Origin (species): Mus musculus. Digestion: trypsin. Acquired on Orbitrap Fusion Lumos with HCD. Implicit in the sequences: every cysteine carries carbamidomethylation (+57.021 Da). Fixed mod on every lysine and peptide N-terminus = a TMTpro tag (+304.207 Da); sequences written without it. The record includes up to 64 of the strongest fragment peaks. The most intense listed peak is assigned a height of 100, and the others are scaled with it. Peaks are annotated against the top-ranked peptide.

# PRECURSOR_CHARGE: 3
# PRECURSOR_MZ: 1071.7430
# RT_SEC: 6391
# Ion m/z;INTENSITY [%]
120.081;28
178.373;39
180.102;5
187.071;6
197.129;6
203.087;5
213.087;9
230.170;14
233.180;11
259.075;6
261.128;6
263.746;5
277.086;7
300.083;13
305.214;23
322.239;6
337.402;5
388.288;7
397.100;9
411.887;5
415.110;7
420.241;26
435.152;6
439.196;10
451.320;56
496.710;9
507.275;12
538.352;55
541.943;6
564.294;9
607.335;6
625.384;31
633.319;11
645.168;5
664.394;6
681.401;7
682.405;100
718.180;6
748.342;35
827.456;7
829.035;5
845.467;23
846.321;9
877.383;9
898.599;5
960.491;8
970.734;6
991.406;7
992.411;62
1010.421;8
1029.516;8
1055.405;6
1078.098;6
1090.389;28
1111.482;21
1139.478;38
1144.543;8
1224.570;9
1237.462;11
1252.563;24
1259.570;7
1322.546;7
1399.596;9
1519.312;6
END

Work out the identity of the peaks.
120.081: F immonium | 259.075: internal M[Oxidation]E-H2O | 261.128: internal LM[Oxidation] | 277.086: internal M[Oxidation]E | 305.214: whole tag | 420.241: b1 | 451.320: y1 | 507.275: b2 | 538.352: y2 | 564.294: b3 | 625.384: y3 | 633.319: b4-H3PO4 | 664.394: y4-H2O | 682.405: y4 | 748.342: b5-H3PO4 | 827.456: y5-H2O | 845.467: y5 | 846.321: b5 | 877.383: b6-H3PO4 | 960.491: y6 | 992.411: b7-H3PO4 | 1029.516: y7-H3PO4 | 1090.389: b7 | 1139.478: b8-H3PO4 | 1144.543: y8-H3PO4 | 1237.462: b8 | 1252.563: b9-H3PO4 | 1259.570: y9-H3PO4 | 1399.596: b10-H3PO4

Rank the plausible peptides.
DSGS[Phospho]DEDFLM[Oxidation]EDDDDS[Phospho]DYGSSK 0.99

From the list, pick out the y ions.
y1, y2, y3, y4, y5 and y6.